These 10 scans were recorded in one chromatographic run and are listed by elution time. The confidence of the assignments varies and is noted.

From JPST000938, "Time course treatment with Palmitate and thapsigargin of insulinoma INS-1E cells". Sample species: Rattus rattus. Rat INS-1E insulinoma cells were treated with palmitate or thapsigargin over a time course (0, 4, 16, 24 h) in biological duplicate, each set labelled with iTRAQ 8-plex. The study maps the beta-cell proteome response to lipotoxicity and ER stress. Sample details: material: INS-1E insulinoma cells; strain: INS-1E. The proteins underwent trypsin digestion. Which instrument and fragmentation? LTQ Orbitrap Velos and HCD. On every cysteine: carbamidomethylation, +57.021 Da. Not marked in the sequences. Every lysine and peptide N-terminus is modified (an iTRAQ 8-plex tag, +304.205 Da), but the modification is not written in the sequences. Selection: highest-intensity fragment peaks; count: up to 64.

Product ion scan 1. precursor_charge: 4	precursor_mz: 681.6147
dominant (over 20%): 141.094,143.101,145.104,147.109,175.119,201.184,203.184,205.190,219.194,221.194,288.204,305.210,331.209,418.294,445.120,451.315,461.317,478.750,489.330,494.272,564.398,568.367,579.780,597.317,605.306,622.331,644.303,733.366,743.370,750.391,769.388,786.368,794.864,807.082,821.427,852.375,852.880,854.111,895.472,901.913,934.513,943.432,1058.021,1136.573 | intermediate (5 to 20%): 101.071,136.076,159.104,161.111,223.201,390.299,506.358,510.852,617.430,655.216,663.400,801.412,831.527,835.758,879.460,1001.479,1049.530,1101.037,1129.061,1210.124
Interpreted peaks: 101.07 [imm. Q] | 136.08 [imm. Y] | 175.12 [y1] | 305.21 [tag ion] | 331.21 [y3] | 390.30 [a1] | 418.29 [b1] | 461.32 [b3++] | 489.33 [b2] | 494.27 [y4] | 510.85 [b4++] | 568.37 [b5++] | 605.31 [y5-NH3] | 622.33 [y5] | 644.30 [y11++] | 733.37 [y6-NH3] | 750.39 [y6] | 769.39 [y18+++] | 794.86 [y14++] | 821.43 [y7] | 852.38 [y15++] | 852.88 [y15++ 13C] | 895.47 [b11++] | 901.91 [y16++] | 934.51 [y8] | 1049.53 [y9] | 1136.57 [y10]
Potential peptides:
1) LAKVDATEESDLAQQYGVR, carrying a sodium ion in place of a proton (+21.982 Da) at an undetermined site (highly likely, 90%)

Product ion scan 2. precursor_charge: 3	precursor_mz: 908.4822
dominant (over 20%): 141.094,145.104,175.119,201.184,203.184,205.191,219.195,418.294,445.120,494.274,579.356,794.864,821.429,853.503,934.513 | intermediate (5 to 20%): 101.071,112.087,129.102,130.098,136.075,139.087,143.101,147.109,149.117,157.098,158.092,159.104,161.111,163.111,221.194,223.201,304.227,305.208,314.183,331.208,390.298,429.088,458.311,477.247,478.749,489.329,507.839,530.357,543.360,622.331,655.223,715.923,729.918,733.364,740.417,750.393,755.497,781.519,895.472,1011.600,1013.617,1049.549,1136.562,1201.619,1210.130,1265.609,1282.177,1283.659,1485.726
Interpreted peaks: 101.07 [imm. Q] | 112.09 [imm. R-NH3] | 129.10 [int GV-CO] | 136.08 [imm. Y] | 157.10 [int GV] | 158.09 [y1-NH3] | 175.12 [y1] | 305.21 [tag ion] | 314.18 [y3-NH3] | 331.21 [y3] | 390.30 [a1] | 418.29 [b1] | 477.25 [y4-NH3] | 489.33 [b2] | 494.27 [y4] | 622.33 [y5] | 729.92 [b8++] | 733.36 [y6-NH3] | 750.39 [y6] | 794.86 [y14++] | 821.43 [y7] | 895.47 [b11++] | 934.51 [y8] | 1049.55 [y9] | 1136.56 [y10] | 1265.61 [y11]
Potential peptides:
1) LAKVDATEESDLAQQYGVR plus a sodium ion in place of a proton (+21.982 Da), site not determined (highly likely, 90%)

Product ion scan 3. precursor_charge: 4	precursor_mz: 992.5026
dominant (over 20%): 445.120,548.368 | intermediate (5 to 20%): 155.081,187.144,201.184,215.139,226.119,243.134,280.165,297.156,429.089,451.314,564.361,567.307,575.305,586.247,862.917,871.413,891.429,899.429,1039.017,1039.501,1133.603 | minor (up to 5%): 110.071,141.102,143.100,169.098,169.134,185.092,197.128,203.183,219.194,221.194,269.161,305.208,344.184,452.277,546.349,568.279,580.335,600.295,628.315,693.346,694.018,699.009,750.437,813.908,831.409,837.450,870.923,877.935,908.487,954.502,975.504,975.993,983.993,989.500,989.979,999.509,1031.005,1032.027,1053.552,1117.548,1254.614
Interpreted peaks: 110.07 [imm. H] | 226.12 [int APG] | 297.16 [int APGA] | 305.21 [tag ion] | 344.18 [int TIE] | 451.31 [y1] | 452.28 [b1] | 548.37 [y2] | 567.31 [y9++] | 580.34 [b3] | 750.44 [y4] | 837.45 [y5] | 870.92 [b12++] | 871.41 [b12++ 13C] | 899.43 [b13++] | 908.49 [y6] | 1039.02 [b16-H2O++] | 1039.50 [b16-NH3++]
Potential peptides:
1) FGAYM(+31.99)QVHIQNDGPVTIELESPAPGAASSDPK (less likely, 35%)
2) another sequence or form (more likely than not, 65%)

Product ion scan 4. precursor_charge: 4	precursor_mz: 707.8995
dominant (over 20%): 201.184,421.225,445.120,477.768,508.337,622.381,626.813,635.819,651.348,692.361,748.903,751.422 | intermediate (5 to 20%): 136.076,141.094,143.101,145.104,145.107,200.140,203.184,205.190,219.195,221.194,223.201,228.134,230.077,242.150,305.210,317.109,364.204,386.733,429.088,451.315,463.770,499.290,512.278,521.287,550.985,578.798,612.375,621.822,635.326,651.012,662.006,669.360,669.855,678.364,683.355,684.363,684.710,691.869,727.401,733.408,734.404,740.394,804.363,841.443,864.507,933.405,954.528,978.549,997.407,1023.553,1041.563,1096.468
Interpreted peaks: 200.14 [int NI-CO] | 228.13 [int NI] | 230.08 [int DN] | 242.15 [int IGA] | 305.21 [tag ion] | 317.11 [int SN(+0.98)N] | 364.20 [b4++] | 421.23 [b5++] | 451.32 [y1] | 477.77 [b6++] | 499.29 [b2] | 508.34 [y2] | 512.28 [b7-H2O++] | 521.29 [b7++] | 578.80 [b8++] | 612.38 [b3] | 622.38 [y3] | 626.81 [b9-H2O++] | 635.82 [b9++] | 683.36 [b10-H2O++] | 692.36 [b10++] | 727.40 [b4] | 733.41 [y4-H2O] | 734.40 [y4-NH3] | 740.39 [b11-NH3++] | 748.90 [b11++] | 751.42 [y4] | 841.44 [b5] | 864.51 [y5] | 954.53 [b6] | 978.55 [y6] | 1023.55 [b7-H2O] | 1041.56 [b7]
Potential peptides:
1) GHLDNISN(+0.98)NLLIGAINIENGK (more likely than not, 70%)
2) GHLDNISNN(+0.98)LLIGAINIENGK (less likely, 30%)

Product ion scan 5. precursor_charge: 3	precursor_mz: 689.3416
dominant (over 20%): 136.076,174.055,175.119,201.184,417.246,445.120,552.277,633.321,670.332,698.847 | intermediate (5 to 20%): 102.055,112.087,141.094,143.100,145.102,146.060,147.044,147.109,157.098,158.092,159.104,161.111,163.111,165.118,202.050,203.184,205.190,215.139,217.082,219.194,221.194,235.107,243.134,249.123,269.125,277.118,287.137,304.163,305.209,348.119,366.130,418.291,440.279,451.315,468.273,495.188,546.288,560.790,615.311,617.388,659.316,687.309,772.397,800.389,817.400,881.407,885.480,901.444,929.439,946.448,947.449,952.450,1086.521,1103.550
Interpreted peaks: 102.06 [imm. E] | 112.09 [imm. R-NH3] | 136.08 [imm. Y] | 158.09 [y1-NH3] | 175.12 [y1] | 215.14 [int EL-CO] | 217.08 [int SE] | 243.13 [int EL] | 249.12 [int FE-CO] | 277.12 [int FE] | 287.14 [y2-NH3] | 304.16 [y2] | 305.21 [tag ion] | 348.12 [int EW(+31.99)] | 417.25 [y3] | 440.28 [a1] | 468.27 [b1] | 495.19 [int FEW(+31.99)] | 546.29 [y4] | 552.28 [y8-NH3++] | 560.79 [y8++] | 615.31 [y5-H2O] | 633.32 [y5] | 670.33 [b3] | 698.85 [y10++] | 772.40 [y6-NH3] | 817.40 [b4] | 885.48 [y7-NH3] | 946.45 [b5] | 1103.55 [y8-NH3]
Potential peptides:
1) YSDFEW(+31.99)LRSELER (highly likely, 90%)

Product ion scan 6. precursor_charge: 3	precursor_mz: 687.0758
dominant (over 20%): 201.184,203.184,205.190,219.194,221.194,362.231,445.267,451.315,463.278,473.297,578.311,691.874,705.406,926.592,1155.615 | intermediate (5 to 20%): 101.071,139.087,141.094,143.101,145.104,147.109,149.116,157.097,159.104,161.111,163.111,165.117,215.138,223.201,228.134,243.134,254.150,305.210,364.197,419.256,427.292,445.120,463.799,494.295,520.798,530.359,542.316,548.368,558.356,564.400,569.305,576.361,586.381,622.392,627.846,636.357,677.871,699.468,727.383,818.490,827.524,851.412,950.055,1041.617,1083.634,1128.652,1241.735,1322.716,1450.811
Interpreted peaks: none
Potential peptides: no peptide assigned

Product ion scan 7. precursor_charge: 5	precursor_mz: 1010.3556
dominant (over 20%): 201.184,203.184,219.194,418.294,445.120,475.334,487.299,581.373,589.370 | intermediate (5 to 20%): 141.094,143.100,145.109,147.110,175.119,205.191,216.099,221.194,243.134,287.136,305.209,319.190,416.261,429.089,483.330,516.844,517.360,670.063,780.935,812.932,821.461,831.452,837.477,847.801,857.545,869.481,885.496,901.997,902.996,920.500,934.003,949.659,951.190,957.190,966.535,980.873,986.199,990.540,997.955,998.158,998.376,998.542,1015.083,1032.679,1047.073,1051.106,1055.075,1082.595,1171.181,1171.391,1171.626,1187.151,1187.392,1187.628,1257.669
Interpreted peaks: 175.12 [y1] | 287.14 [int SQA] | 305.21 [tag ion] | 416.26 [y3] | 418.29 [b1] | 475.33 [b3++] | 487.30 [y4] | 516.84 [y6++] | 517.36 [b2] | 780.94 [y11-CH4SO++] | 812.93 [y11++] | 831.45 [y19+++] | 837.48 [y12-CH4SO++] | 869.48 [y12++] | 902.00 [y13-CH4SO++] | 934.00 [y13++] | 949.66 [b3] | 990.54 [y14++] | 1015.08 [y15-CH4SO++] | 1032.68 [y6] | 1047.07 [y15++] | 1082.60 [y16++]
Potential peptides:
1) IVKP(+15.99)NGEKPDEFESGISQALLELEM(+15.99)NSDLKAQLR (less likely, 15%)
2) IVKPNGEKP(+15.99)DEFESGISQALLELEM(+15.99)NSDLKAQLR (less likely, 15%)
3) another sequence or form (more likely than not, 70%)

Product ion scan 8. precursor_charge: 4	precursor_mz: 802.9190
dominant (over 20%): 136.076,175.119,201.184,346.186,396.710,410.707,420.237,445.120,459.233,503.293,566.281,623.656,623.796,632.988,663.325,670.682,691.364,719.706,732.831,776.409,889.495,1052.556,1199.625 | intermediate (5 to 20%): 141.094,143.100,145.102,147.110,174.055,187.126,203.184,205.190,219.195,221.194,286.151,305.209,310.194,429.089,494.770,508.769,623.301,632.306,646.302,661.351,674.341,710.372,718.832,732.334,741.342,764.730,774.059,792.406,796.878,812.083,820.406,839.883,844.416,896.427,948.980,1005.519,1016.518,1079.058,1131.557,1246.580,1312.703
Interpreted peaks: 136.08 [imm. Y] | 175.12 [y1] | 286.15 [y2-NH3] | 305.21 [tag ion] | 346.19 [b3++] | 410.71 [b4++] | 420.24 [b1] | 459.23 [b5++] | 503.29 [y4] | 508.77 [b6++] | 566.28 [b7++] | 623.80 [b8++] | 632.99 [b10+++] | 646.30 [y5-NH3] | 663.33 [y5] | 670.68 [b11+++] | 674.34 [b3-NH3] | 691.36 [b3] | 719.71 [b12+++] | 732.83 [b9++] | 764.73 [y15+++] | 774.06 [b13+++] | 776.41 [y6] | 792.41 [a4] | 820.41 [b4] | 889.50 [y7] | 948.98 [b10++] | 1005.52 [b11++] | 1016.52 [b6] | 1052.56 [y8] | 1079.06 [b12++] | 1131.56 [b7] | 1199.63 [y9] | 1246.58 [b8] | 1312.70 [y10]
Potential peptides:
1) DRDEPVDDW(+31.99)KIFYILCSLQR (highly likely, 90%)

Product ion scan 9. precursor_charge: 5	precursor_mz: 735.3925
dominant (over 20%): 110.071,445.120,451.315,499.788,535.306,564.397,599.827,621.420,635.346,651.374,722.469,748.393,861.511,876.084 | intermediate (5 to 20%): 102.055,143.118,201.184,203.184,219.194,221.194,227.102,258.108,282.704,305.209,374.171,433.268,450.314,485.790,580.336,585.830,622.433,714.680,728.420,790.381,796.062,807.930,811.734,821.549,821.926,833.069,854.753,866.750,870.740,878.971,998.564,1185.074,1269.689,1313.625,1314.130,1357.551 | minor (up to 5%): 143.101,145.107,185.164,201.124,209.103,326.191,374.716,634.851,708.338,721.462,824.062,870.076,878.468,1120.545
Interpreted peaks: 102.06 [imm. E] | 110.07 [imm. H] | 201.12 [int VT] | 209.10 [int HA] | 227.10 [int PE] | 258.11 [int EQ] | 282.70 [y2++] | 305.21 [tag ion] | 374.17 [int PEF] | 433.27 [b1] | 451.32 [y1] | 499.79 [b6++] | 535.31 [b7++] | 564.40 [y2] | 580.34 [b2] | 599.83 [b8++] | 621.42 [y3] | 622.43 [y3 13C] | 635.35 [b9++] | 651.37 [b3] | 722.47 [y4] | 748.39 [b11++] | 821.93 [b12++] | 861.51 [b5] | 878.47 [b13++] | 878.97 [b13++ 13C] | 998.56 [b6] | 1120.55 [b17++] | 1185.07 [b18++] | 1269.69 [b9] | 1313.63 [b20++] | 1314.13 [b20++ 13C]
Potential peptides:
1) QFAPIHAEAPEFIEM(+15.99)SVEQEILVTGIK + a sodium ion in place of a proton (+21.982 Da) (site open) (highly likely, 90%)

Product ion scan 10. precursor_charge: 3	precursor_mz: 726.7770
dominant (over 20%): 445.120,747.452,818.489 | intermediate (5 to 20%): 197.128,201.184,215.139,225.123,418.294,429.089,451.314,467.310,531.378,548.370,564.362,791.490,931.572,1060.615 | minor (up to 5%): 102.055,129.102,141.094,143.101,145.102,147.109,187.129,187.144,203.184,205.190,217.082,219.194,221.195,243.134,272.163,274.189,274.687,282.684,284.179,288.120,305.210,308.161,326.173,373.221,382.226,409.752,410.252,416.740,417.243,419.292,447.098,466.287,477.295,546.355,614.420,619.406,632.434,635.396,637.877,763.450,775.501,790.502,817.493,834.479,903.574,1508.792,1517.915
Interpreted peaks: 102.06 [imm. E] | 272.16 [int TLG] | 282.68 [y2++] | 288.12 [int TDA] | 305.21 [tag ion] | 418.29 [b1] | 419.29 [b1 13C] | 451.31 [y1] | 531.38 [b2] | 546.36 [y2-H2O] | 564.36 [y2] | 614.42 [b3-H2O] | 635.40 [y3] | 747.45 [b4] | 790.50 [a5] | 791.49 [y5] | 818.49 [b5] | 903.57 [a6] | 931.57 [b6] | 1060.62 [b7]
Potential peptides:
1) LLTDALELTLGVAP(+15.99)K (more likely than not, 75%)
2) another sequence or form (less likely, 25%)